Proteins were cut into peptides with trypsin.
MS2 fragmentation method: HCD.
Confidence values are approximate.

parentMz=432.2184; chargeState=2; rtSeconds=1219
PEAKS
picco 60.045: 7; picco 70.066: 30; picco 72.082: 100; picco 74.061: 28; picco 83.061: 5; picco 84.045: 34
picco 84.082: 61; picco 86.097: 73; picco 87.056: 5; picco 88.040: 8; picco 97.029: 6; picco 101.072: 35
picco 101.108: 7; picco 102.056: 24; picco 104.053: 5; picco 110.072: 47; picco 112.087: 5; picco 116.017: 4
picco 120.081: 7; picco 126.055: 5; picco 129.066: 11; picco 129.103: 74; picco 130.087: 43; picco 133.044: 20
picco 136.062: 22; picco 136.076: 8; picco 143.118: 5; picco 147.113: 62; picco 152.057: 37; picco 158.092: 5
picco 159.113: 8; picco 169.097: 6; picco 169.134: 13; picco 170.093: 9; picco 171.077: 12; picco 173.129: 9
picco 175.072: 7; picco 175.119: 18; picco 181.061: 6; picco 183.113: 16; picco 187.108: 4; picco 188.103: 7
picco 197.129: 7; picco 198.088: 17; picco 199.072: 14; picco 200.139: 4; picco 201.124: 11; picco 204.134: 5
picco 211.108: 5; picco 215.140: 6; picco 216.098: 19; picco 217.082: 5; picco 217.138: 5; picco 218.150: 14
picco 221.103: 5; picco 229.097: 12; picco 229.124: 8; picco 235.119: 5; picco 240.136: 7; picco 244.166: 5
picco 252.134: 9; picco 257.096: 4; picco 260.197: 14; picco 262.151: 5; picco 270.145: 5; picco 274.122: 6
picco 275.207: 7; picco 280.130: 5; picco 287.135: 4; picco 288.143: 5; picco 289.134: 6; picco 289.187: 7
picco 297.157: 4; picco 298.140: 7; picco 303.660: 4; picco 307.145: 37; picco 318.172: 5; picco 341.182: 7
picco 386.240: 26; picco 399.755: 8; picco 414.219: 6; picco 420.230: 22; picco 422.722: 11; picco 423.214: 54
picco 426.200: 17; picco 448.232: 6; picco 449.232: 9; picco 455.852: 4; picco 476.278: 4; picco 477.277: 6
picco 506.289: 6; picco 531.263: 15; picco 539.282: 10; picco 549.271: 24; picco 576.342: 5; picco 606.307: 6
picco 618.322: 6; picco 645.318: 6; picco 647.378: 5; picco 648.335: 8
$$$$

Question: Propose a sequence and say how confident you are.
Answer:
1) QSVELC[Carbamidomethyl]K | 0.99

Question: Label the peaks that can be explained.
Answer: {"Imm-V": 72.082, "y1-H2O+": 129.103, "Imm-L/I": 86.097, "y1+": 147.113, "Imm-K-NH3": 84.082, "precursor-H2O++": 423.214, "y1-NH3+": 130.087, "y2+": 307.145, "a1+": 101.072, "Imm-E-H2O": 84.045, "Imm-E": 102.056, "y4+": 549.271, "y3+": 420.230, "Imm-C(cam)": 133.044, "b2+": 216.098, "b4-H2O+": 426.200, "b2-H2O+": 198.088, "y4-H2O+": 531.263, "b2-NH3+": 199.072, "b5-H2O+": 539.282, "y5+": 648.335, "a2+": 188.103, "b3-NH3+": 298.140, "Imm-S": 60.045, "Imm-K": 101.108, "y2-H2O+": 289.134, "b3-H2O+": 297.157}